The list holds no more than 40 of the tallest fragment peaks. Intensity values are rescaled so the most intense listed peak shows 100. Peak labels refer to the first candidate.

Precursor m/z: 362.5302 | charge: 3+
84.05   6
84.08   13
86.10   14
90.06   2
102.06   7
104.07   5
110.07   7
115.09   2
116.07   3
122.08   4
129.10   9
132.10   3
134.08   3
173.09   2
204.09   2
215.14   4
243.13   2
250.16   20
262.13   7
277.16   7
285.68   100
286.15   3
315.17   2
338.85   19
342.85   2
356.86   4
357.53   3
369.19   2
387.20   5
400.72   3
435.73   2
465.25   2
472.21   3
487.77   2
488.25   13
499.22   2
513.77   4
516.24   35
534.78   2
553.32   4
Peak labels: y(1) at 90.06, y(5)(2+) at 285.68, y(7)(2+) at 400.72, y(8)(2+) at 465.25, b(2) at 286.15, b(3) at 387.20, b(4) at 516.24, y(5)-NH3 at 553.32, y(5)-NH3(2+) at 277.16, b(3)-H2O at 369.19, b(4)-NH3 at 499.22, a(4) at 488.25, parent-NH3(3+) at 356.86, immonium E-H2O at 84.05, immonium E at 102.06
ID: RETEPRRAA - 90%
Mods: none
Elemental formula: C43H76N18O15
Theoretical neutral mass: 1084.5738 Da
Mass error: -4.6 ppm
Matched intensity: 58%
Protein: DNA topoisomerase 2-alpha (TOP2A, P11388)
Observed mass: 1084.569 Da

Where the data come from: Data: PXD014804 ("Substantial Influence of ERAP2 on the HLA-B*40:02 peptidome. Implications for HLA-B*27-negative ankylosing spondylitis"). Sample organism: Homo sapiens. Conditions of this sample: strain: HMy2.C1R transfected with HLA-B*40:02; material: B lymphoblastoid cells; extract: HLA class I-bound peptides (W6/32 immunoaffinity, acid elution). The peptides were analyzed without enzymatic digestion. Fragmentation: HCD; instrument: Q Exactive.